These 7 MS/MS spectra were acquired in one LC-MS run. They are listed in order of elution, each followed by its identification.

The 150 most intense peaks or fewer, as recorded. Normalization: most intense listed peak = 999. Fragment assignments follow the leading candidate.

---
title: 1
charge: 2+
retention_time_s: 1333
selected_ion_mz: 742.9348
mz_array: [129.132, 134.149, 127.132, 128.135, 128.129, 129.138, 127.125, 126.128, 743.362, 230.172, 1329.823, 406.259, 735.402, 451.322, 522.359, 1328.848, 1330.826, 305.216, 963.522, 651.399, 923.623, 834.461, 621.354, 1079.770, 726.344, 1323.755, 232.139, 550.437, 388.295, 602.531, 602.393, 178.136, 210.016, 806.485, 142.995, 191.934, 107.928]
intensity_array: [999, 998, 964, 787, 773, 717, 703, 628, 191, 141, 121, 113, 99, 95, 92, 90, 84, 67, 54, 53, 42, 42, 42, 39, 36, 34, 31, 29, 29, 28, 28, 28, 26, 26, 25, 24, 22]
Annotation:
m/z 451.322: y1 +K[TMTpro]
m/z 522.359: y2 +A
m/z 651.399: y3 +E
m/z 406.259: b1 +[TMTpro]-T
m/z 621.354: b4 +ASG
m/z 735.402: b5 +N
m/z 834.461: b6 +V
m/z 963.522: b7 +E
m/z 305.216: intact tag
m/z 126.128: reporter
m/z 127.125: reporter
m/z 127.132: reporter
m/z 128.129: reporter
m/z 128.135: reporter
m/z 129.132: reporter
m/z 129.138: reporter
m/z 134.149: reporter
Peptide call: [TMTpro]-TASGNVEAK[TMTpro] (99%)
Mods: a TMTpro tag on the N-terminus and a TMTpro tag on K9 | Elemental formula: C51[13C]14H111N13[15N]4O21 | Intensity explained: 87% | Source protein: Metastasis-associated protein MTA3 (Mta3, Q924K8) | Neutral mass: 1483.855 Da

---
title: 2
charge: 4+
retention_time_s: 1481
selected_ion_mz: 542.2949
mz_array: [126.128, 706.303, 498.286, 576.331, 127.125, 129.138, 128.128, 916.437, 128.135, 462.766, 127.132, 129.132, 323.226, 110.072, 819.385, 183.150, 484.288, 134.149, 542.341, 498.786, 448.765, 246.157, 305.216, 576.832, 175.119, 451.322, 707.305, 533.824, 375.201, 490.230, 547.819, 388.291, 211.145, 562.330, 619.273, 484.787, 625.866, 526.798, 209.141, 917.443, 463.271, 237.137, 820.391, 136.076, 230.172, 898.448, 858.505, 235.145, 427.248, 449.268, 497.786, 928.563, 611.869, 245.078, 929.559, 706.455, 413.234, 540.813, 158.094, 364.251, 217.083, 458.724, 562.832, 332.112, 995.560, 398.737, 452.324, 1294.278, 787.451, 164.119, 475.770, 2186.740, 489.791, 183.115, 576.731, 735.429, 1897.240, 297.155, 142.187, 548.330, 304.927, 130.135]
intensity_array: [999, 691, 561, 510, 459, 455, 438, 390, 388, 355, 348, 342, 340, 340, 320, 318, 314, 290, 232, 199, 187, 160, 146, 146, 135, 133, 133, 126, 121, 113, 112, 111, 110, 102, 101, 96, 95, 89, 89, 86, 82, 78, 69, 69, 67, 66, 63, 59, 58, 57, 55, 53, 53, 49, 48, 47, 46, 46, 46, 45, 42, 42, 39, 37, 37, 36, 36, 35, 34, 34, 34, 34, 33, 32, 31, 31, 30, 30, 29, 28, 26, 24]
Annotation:
m/z 175.119: y1 +R
m/z 246.157: y2 +A
m/z 375.201: y3 +E
m/z 490.230: y4 +D
m/z 619.273: y5 +E
m/z 706.303: y6 +S
m/z 819.385: y7 +L
m/z 916.437: y8 +P
m/z 458.724: y8++
m/z 398.737: b5++
m/z 427.248: b6++ +G
m/z 462.766: b7++ +A
m/z 995.560: b8 +A
m/z 498.286: b8++
m/z 547.819: b9++ +V
m/z 576.331: b10++ +G
m/z 625.866: b11++ +V
m/z 158.094: y1-NH3
m/z 183.150: internal-PL-CO
m/z 211.145: internal-PL
m/z 217.083: internal-SE
m/z 245.078: internal-ED
m/z 297.155: internal-PAGA
m/z 332.112: internal-SED
m/z 110.072: H immonium
m/z 305.216: intact tag
m/z 126.128: reporter
m/z 127.125: reporter
m/z 127.132: reporter
m/z 128.128: reporter
m/z 128.135: reporter
m/z 129.132: reporter
m/z 129.138: reporter
m/z 130.135: reporter
m/z 134.149: reporter
m/z 463.271: b7++ M+1
m/z 498.786: b8++ M+1
m/z 576.832: b10++ M+1
m/z 707.305: y6 M+1
m/z 820.391: y7 M+1
m/z 917.443: y8 M+1
Peptide call: [TMTpro]-HVSPAGAAVGVPLSEDEAR (99%)
Mods: a TMTpro tag on the N-terminus | Elemental formula: C87[13C]7H153N25[15N]2O31 | Intensity explained: 75% | Source protein: Bifunctional purine biosynthesis protein ATIC (Atic, Q9CWJ9) | Neutral mass: 2165.150 Da

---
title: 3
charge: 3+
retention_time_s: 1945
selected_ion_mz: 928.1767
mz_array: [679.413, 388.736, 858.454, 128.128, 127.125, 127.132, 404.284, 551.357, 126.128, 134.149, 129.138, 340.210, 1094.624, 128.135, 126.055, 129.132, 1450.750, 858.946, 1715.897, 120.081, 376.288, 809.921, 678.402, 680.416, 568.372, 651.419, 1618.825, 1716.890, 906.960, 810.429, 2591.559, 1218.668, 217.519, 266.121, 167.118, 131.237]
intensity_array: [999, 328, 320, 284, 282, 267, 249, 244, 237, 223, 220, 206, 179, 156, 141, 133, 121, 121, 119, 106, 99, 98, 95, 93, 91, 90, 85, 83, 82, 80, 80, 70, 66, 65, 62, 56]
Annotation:
m/z 1094.624: y7
m/z 1450.750: y11
m/z 1618.825: y13 +PA
m/z 809.921: y13++
m/z 1715.897: y14 +P
m/z 858.454: y14++
m/z 906.960: y15++ +P
m/z 404.284: b1 +[TMTpro]-V
m/z 551.357: b2 +F
m/z 679.413: b3 +Q
m/z 376.288: a1
m/z 651.419: a3
m/z 120.081: F immonium
m/z 126.128: reporter
m/z 127.125: reporter
m/z 127.132: reporter
m/z 128.128: reporter
m/z 128.135: reporter
m/z 129.132: reporter
m/z 129.138: reporter
m/z 134.149: reporter
m/z 680.416: b3 M+1
m/z 810.429: y13++ M+1
m/z 1716.890: y14 M+1
Peptide call: [TMTpro]-VFQPPPPPPAPSGDGATEK[TMTpro]ER (90%)
Mods: a TMTpro tag on the N-terminus and a TMTpro tag on K19 | Elemental formula: C113[13C]14H198N28[15N]4O37 | Intensity explained: 78% | Source protein: Neurabin-2 (Ppp1r9b, Q6R891) | Neutral mass: 2781.508 Da

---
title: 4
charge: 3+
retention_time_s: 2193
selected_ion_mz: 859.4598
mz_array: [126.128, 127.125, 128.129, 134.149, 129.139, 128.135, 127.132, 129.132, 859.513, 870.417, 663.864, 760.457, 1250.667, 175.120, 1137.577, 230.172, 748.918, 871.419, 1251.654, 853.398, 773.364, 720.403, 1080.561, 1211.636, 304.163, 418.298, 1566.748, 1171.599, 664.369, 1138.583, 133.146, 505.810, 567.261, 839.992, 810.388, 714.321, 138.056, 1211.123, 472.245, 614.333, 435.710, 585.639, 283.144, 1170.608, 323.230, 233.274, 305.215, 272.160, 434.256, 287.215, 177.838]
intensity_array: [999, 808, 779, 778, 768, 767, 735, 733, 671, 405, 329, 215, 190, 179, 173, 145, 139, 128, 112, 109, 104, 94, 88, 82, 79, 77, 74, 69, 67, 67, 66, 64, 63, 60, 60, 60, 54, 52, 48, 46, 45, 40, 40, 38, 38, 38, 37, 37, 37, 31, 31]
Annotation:
m/z 175.120: y1 +R
m/z 304.163: y2 +E
m/z 773.364: y6
m/z 870.417: y7 +P
m/z 435.710: y7++
m/z 1080.561: y9 +PL
m/z 1137.577: y10 +G
m/z 1250.667: y11 +L
m/z 1566.748: y14 +SND
m/z 505.810: b4++
m/z 663.864: b7++ +SND
m/z 720.403: b8++ +L
m/z 748.918: b9++ +G
m/z 853.398: y7-NH3
m/z 567.261: internal-PPGWE
m/z 305.215: intact tag
m/z 126.128: reporter
m/z 127.125: reporter
m/z 127.132: reporter
m/z 128.129: reporter
m/z 128.135: reporter
m/z 129.132: reporter
m/z 129.139: reporter
m/z 133.146: reporter
m/z 134.149: reporter
m/z 664.369: b7++ M+1
m/z 871.419: y7 M+1
m/z 1138.583: y10 M+1
Peptide call: [TMTpro]-GK[TMTpro]TDSNDLGPLPPGWEER (90%)
Mods: a TMTpro tag on the N-terminus and a TMTpro tag on K2 | Elemental formula: C101[13C]14H180N26[15N]4O36 | Intensity explained: 81% | Source protein: E3 ubiquitin-protein ligase NEDD4 (Nedd4, P46935) | Neutral mass: 2575.358 Da

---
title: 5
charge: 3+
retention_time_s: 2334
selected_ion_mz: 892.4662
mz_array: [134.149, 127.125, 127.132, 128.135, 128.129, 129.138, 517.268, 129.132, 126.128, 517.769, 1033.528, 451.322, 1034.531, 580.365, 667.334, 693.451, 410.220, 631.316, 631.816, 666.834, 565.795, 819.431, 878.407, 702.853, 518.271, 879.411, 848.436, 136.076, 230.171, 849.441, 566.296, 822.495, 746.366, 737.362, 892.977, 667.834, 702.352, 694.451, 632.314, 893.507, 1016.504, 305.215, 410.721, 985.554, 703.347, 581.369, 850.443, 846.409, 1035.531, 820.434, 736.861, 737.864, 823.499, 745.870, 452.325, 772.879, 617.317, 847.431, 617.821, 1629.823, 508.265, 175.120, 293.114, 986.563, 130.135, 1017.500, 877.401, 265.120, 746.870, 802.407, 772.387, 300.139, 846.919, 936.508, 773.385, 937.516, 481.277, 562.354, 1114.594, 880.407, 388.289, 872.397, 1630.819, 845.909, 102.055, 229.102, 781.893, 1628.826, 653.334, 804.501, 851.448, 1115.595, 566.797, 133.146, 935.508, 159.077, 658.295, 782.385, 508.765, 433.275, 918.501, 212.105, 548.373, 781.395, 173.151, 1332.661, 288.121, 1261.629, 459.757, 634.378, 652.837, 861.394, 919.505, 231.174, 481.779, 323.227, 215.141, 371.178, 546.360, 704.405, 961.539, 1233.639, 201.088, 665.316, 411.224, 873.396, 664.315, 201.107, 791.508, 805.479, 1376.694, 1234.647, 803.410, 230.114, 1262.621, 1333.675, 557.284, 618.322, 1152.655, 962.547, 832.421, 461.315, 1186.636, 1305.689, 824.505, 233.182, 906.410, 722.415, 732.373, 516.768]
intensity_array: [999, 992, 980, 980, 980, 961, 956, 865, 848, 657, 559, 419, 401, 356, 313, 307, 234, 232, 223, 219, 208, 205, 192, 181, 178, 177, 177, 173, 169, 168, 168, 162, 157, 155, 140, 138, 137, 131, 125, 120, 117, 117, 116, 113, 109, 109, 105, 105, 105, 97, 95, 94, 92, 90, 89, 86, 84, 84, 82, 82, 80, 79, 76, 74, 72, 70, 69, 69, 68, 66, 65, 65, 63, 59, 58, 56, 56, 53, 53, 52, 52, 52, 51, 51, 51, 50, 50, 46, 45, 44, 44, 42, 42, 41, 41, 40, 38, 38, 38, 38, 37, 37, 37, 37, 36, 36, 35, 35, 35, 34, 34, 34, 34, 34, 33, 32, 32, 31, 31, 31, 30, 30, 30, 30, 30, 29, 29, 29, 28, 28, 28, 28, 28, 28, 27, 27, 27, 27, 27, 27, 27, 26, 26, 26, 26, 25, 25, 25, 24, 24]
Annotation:
m/z 451.322: y1 +K[TMTpro]
m/z 580.365: y2 +E
m/z 693.451: y3 +L
m/z 822.495: y4 +E
m/z 985.554: y5 +Y
m/z 1114.594: y6 +E
m/z 461.315: b1 +[TMTpro]-R
m/z 704.405: b3 +NE
m/z 819.431: b4 +D
m/z 410.220: b4++
m/z 918.501: b5 +V
m/z 459.757: b5++
m/z 1033.528: b6 +D
m/z 517.268: b6++
m/z 565.795: b7++ +P
m/z 1261.629: b8 +M
m/z 631.316: b8++
m/z 1332.661: b9 +A
m/z 666.834: b9++
m/z 702.352: b10++ +A
m/z 745.870: b11++ +S
m/z 781.395: b12++ +A
m/z 845.909: b13++ +E
m/z 562.354: y2-H2O
m/z 802.407: b4-NH3
m/z 1016.504: b6-NH3
m/z 508.265: b6-H2O++
m/z 557.284: b7-NH3++
m/z 736.861: b11-H2O++
m/z 737.362: b11-NH3++
m/z 772.387: b12-H2O++
m/z 772.879: b12-NH3++
m/z 159.077: internal-AS
m/z 201.088: internal-AE
m/z 201.107: internal-PM-CO
m/z 212.105: internal-AAS-H2O
m/z 229.102: internal-PM
m/z 230.114: internal-AAS
m/z 265.120: internal-EY-CO
m/z 288.121: internal-SAE
m/z 293.114: internal-EY
m/z 300.139: internal-PMA
m/z 371.178: internal-PMAA
m/z 102.055: E immonium
m/z 136.076: Y immonium
m/z 305.215: intact tag
m/z 126.128: reporter
m/z 127.125: reporter
m/z 127.132: reporter
m/z 128.129: reporter
m/z 128.135: reporter
m/z 129.132: reporter
m/z 129.138: reporter
m/z 130.135: reporter
m/z 133.146: reporter
m/z 134.149: reporter
m/z 410.721: b4++ M+1
m/z 411.224: b4++ M+2
m/z 452.325: y1 M+1
m/z 508.765: b6-H2O++ M+1
m/z 517.769: b6++ M+1
m/z 518.271: b6++ M+2
m/z 566.296: b7++ M+1
m/z 566.797: b7++ M+2
m/z 581.369: y2 M+1
m/z 631.816: b8++ M+1
m/z 632.314: b8++ M+2
m/z 667.334: b9++ M+1
m/z 667.834: b9++ M+2
m/z 694.451: y3 M+1
m/z 702.853: b10++ M+1
m/z 737.864: b11-NH3++ M+1
m/z 746.366: b11++ M+1
m/z 746.870: b11++ M+2
m/z 773.385: b12-NH3++ M+1
m/z 781.893: b12++ M+1
m/z 803.410: b4-NH3 M+1
m/z 820.434: b4 M+1
m/z 823.499: y4 M+1
m/z 824.505: y4 M+2
m/z 919.505: b5 M+1
m/z 986.563: y5 M+1
m/z 1017.500: b6-NH3 M+1
m/z 1034.531: b6 M+1
m/z 1035.531: b6 M+2
m/z 1115.595: y6 M+1
m/z 1333.675: b9 M+1
Peptide call: [TMTpro]-RNEDVDPMAASAEYELEK[TMTpro] (90%)
Mods: a TMTpro tag on the N-terminus and a TMTpro tag on K18 | Elemental formula: C102[13C]14H185N25[15N]4O40S | Intensity explained: 83% | Source protein: Neurabin-2 (Ppp1r9b, Q6R891) | Neutral mass: 2674.377 Da

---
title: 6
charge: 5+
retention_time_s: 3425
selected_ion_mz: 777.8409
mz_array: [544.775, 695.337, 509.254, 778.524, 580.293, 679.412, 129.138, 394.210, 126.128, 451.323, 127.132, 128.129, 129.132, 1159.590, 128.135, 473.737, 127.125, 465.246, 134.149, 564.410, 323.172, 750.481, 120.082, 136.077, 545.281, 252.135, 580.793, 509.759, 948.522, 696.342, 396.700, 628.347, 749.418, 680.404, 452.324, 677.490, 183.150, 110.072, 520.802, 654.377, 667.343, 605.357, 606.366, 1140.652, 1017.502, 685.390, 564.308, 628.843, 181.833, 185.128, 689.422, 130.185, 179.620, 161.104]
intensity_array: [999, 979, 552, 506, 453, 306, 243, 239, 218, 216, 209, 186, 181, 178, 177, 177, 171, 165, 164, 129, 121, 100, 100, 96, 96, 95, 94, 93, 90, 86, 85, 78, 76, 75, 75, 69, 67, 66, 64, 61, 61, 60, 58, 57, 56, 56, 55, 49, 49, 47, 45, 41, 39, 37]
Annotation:
m/z 451.323: y1 +K[TMTpro]
m/z 564.410: y2 +L
m/z 677.490: y3 +L
m/z 520.802: b6++
m/z 564.308: b7++ +S
m/z 628.347: b8++ +Q
m/z 1017.502: b15++
m/z 110.072: H immonium
m/z 136.077: Y immonium
m/z 126.128: reporter
m/z 127.125: reporter
m/z 127.132: reporter
m/z 128.129: reporter
m/z 128.135: reporter
m/z 129.132: reporter
m/z 129.138: reporter
m/z 134.149: reporter
m/z 452.324: y1 M+1
m/z 628.843: b8++ M+1
Peptide call: [TMTpro]-WLHGLESQIQSDDYGK[TMTpro]DLTSVNILLK[TMTpro] (90%)
Mods: a TMTpro tag on the N-terminus, a TMTpro tag on K16 and a TMTpro tag on K26 | Elemental formula: C157[13C]21H285N37[15N]6O52 | Intensity explained: 28% | Source protein: Spectrin beta chain, non-erythrocytic 1 (Sptbn1, Q62261) | Neutral mass: 3884.168 Da

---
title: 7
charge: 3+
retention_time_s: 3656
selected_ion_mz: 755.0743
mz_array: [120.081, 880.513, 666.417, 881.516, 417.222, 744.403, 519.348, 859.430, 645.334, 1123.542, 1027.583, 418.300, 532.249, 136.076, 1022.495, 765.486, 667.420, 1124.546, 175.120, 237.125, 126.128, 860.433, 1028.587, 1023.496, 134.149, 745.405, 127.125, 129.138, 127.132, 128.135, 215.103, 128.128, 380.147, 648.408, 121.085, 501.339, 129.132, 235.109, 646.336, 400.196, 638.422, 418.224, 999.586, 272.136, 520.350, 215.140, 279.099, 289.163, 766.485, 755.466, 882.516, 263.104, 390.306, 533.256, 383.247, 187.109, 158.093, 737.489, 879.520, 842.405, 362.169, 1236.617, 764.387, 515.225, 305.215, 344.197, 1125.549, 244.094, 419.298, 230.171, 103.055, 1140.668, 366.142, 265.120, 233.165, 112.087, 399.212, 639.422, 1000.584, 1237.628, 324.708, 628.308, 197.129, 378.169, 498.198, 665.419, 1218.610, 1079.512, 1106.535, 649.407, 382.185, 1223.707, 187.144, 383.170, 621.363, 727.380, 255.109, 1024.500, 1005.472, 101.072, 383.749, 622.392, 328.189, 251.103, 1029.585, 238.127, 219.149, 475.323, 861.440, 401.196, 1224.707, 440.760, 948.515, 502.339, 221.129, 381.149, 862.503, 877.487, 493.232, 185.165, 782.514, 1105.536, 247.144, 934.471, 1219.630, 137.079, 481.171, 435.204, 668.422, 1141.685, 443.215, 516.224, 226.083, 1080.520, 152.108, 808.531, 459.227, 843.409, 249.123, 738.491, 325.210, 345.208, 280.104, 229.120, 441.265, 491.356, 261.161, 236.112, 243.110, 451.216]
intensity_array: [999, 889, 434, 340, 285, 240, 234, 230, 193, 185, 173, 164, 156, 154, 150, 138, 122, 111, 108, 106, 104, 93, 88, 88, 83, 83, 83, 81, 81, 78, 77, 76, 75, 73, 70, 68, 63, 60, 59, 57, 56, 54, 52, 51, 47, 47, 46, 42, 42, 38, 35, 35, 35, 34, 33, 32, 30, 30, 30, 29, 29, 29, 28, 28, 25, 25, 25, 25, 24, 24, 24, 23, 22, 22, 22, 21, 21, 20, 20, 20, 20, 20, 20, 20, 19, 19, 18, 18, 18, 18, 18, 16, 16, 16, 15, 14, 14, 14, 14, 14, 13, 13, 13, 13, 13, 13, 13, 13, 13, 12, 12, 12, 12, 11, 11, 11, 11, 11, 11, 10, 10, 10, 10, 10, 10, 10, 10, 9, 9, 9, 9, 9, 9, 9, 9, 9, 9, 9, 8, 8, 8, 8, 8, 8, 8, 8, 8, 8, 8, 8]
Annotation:
m/z 175.120: y1 +R
m/z 289.163: y2 +N
m/z 417.222: y3 +Q
m/z 532.249: y4 +D
m/z 645.334: y5 +L
m/z 744.403: y6 +V
m/z 859.430: y7 +D
m/z 1022.495: y8 +Y
m/z 1123.542: y9 +T
m/z 1236.617: y10 +L
m/z 418.300: b1 +[TMTpro]-L
m/z 519.348: b2 +T
m/z 666.417: b3 +F
m/z 765.486: b4 +V
m/z 880.513: b5 +D
m/z 1027.583: b6 +F
m/z 1140.668: b7 +L
m/z 158.093: y1-NH3
m/z 272.136: y2-NH3
m/z 399.212: y3-H2O
m/z 400.196: y3-NH3
m/z 515.225: y4-NH3
m/z 628.308: y5-NH3
m/z 727.380: y6-NH3
m/z 842.405: y7-NH3
m/z 1005.472: y8-NH3
m/z 1105.536: y9-H2O
m/z 1218.610: y10-H2O
m/z 501.339: b2-H2O
m/z 648.408: b3-H2O
m/z 862.503: b5-H2O
m/z 1223.707: b8-H2O
m/z 390.306: a1
m/z 491.356: a2
m/z 638.422: a3
m/z 737.489: a4
m/z 999.586: a6
m/z 187.109: internal-VD-CO
m/z 187.144: internal-LT-CO
m/z 197.129: internal-LT-H2O
m/z 215.103: internal-VD
m/z 215.140: internal-LT
m/z 219.149: internal-FV-CO
m/z 221.129: internal-TF-CO
m/z 229.120: internal-LD
m/z 233.165: internal-FL-CO
m/z 235.109: internal-DF-CO
m/z 237.125: internal-TY-CO
m/z 243.110: internal-QN
m/z 244.094: internal-DQ
m/z 247.144: internal-FV
m/z 249.123: internal-TF
m/z 251.103: internal-YD-CO
m/z 261.161: internal-FL
m/z 263.104: internal-DF
m/z 265.120: internal-TY
m/z 279.099: internal-YD
m/z 328.189: internal-DVL
m/z 378.169: internal-YDV
m/z 380.147: internal-TYD
m/z 443.215: internal-DVLD
m/z 493.232: internal-LTYD
m/z 101.072: Q immonium
m/z 112.087: R-NH3 immonium
m/z 120.081: F immonium
m/z 136.076: Y immonium
m/z 305.215: intact tag
m/z 126.128: reporter
m/z 127.125: reporter
m/z 127.132: reporter
m/z 128.128: reporter
m/z 128.135: reporter
m/z 129.132: reporter
m/z 129.138: reporter
m/z 134.149: reporter
m/z 121.085: F immonium M+1
m/z 137.079: Y immonium M+1
m/z 236.112: internal-DF-CO M+1
m/z 238.127: internal-TY-CO M+1
m/z 280.104: internal-YD M+1
m/z 381.149: internal-TYD M+1
m/z 401.196: y3-NH3 M+1
m/z 418.224: y3 M+1
m/z 502.339: b2-H2O M+1
m/z 516.224: y4-NH3 M+1
m/z 520.350: b2 M+1
m/z 533.256: y4 M+1
m/z 639.422: a3 M+1
m/z 646.336: y5 M+1
m/z 649.407: b3-H2O M+1
m/z 667.420: b3 M+1
m/z 668.422: b3 M+2
m/z 738.491: a4 M+1
m/z 745.405: y6 M+1
m/z 766.485: b4 M+1
m/z 843.409: y7-NH3 M+1
m/z 860.433: y7 M+1
m/z 861.440: y7 M+2
m/z 881.516: b5 M+1
m/z 882.516: b5 M+2
m/z 1000.584: a6 M+1
m/z 1023.496: y8 M+1
m/z 1024.500: y8 M+2
m/z 1028.587: b6 M+1
m/z 1029.585: b6 M+2
m/z 1124.546: y9 M+1
m/z 1125.549: y9 M+2
m/z 1224.707: b8-H2O M+1
m/z 1237.628: y10 M+1
Peptide call: [TMTpro]-LTFVDFLTYDVLDQNR (99%)
Mods: a TMTpro tag on the N-terminus | Elemental formula: C98[13C]7H160N22[15N]2O31 | Intensity explained: 93% | Source protein: Glutathione S-transferase Mu 5 (Gstm5, P48774) | Neutral mass: 2262.201 Da
Likely co-fragmented peptide: [TMTpro]-QMAEIAVNAVLTVADMER [z=3] - y3 435.204, b5 877.487, y8 934.471, b6 948.515

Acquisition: Material from Mus musculus was analysed. Proteins were proteolysed with trypsin. Mass spectrometer: Orbitrap Fusion Lumos.